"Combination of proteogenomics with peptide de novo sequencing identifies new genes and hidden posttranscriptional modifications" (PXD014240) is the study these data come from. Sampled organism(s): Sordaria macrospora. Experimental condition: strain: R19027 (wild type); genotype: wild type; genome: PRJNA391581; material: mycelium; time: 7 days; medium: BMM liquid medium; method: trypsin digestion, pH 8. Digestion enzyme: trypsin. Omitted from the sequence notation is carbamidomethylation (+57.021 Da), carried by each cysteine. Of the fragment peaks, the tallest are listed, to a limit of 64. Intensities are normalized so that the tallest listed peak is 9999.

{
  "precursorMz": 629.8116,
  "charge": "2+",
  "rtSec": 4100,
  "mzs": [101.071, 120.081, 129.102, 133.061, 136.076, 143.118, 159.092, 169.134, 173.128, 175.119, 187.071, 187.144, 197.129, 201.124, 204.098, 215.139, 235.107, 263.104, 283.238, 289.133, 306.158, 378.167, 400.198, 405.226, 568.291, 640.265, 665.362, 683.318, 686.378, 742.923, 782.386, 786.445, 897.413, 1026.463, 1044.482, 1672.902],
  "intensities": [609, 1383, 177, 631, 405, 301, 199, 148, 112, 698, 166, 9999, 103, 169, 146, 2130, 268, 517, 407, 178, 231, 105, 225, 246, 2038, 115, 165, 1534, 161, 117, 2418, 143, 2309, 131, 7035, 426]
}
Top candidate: TIFDVDYVMR - almost certain
Modifications: none
Share of listed intensity explained: 88%
Cleavages seen: 8 of 9
Species: Sordaria macrospora
Measured neutral mass: 1257.609 Da
Interpreted peaks: {"imm(F)": 120.081, "imm(Y)": 136.076, "y1": 175.119, "a2": 187.144, "b2-18": 197.129, "b2": 215.139, "internal-FD-28": 235.107, "internal-FD": 263.104, "y2-17": 289.133, "y2": 306.158, "internal-VDY": 378.167, "y3": 405.226, "y4": 568.291, "y5": 683.318, "y6": 782.386, "y7": 897.413, "y8-18": 1026.463, "y8": 1044.482}